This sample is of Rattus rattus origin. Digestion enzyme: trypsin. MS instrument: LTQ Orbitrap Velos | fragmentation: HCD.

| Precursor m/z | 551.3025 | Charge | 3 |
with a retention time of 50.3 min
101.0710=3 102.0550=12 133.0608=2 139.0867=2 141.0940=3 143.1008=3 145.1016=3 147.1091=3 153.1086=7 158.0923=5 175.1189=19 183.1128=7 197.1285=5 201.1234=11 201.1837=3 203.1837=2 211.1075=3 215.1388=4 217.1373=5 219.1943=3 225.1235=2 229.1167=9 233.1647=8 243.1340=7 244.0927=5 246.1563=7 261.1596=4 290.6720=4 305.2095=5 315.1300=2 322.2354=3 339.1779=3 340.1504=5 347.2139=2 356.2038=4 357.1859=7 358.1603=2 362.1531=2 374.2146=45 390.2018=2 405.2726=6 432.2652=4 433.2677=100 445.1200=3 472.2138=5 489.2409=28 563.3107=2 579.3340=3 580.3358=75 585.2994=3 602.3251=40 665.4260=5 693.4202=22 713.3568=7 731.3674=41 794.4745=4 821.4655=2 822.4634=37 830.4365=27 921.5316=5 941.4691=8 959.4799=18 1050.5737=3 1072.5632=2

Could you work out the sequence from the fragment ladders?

The precursor sits at m/z 551.3025 with charge 3+, so the neutral mass is 1650.886 Da.

y series, C-terminal residue first, counted from water plus a proton (19.018):
y1 175.1189: +156.1011 = R
y2 246.1563: +71.0374 = A
y3 374.2146: +128.0583 = Q
y4 489.2409: +115.0263 = D
y5 602.3251: +113.0842 = L/I
y6 731.3674: +129.0423 = E
y7 830.4365: +99.0691 = V
y8 959.4799: +129.0434 = E
y9 1072.5632: +113.0833 = L/I
The whole peptide (MH+) lies 579.33 above the last y ion, matching a gap that could be F + Q, after taking off the terminal +304.21

Beginning at a proton (1.007), read the b ions from the N-terminus:
b1 433.2677: +432.2604 = Q with the terminal +304.21
b2 580.3358: +147.0681 = F
b3 693.4202: +113.0844 = L/I
b4 822.4634: +129.0432 = E
b5 921.5316: +99.0682 = V
b6 1050.5737: +129.0421 = E

Calculated mass 1650.888 Da; matched peptide [iTRAQ8plex]-QFLEVELDQAR. The masses do not tell L from I, so that choice is not read from the ladders.

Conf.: 99%
Fragment ions: Imm-Q (101.07), Imm-E (102.06), y1-NH3 (158.09), y1 (175.12), internal-EV-CO (201.12), internal-EV-H2O (211.11), internal-LE-CO (215.14), internal-LE-H2O (225.12), internal-EV (229.12), internal-FL-CO (233.16), internal-LE (243.13), internal-DQ (244.09), y2 (246.16), internal-FL (261.16), whole tag (305.21), internal-DQA (315.13), internal-EVE-H2O (340.15), y3-H2O (356.20), y3-NH3 (357.19), internal-EVE (358.16), y3 (374.21), internal-FLE (390.20), a1 (405.27), b1 (433.27), y4-NH3 (472.21), y4 (489.24), b2-NH3 (563.31), b2 (580.34), y5-NH3 (585.30), y5 (602.33), a3 (665.43), b3 (693.42), y6-H2O (713.36), y6 (731.37), a4 (794.47), b4 (822.46), y7 (830.44), b5 (921.53), y8-H2O (941.47), y8 (959.48), b6 (1050.57), y9 (1072.56)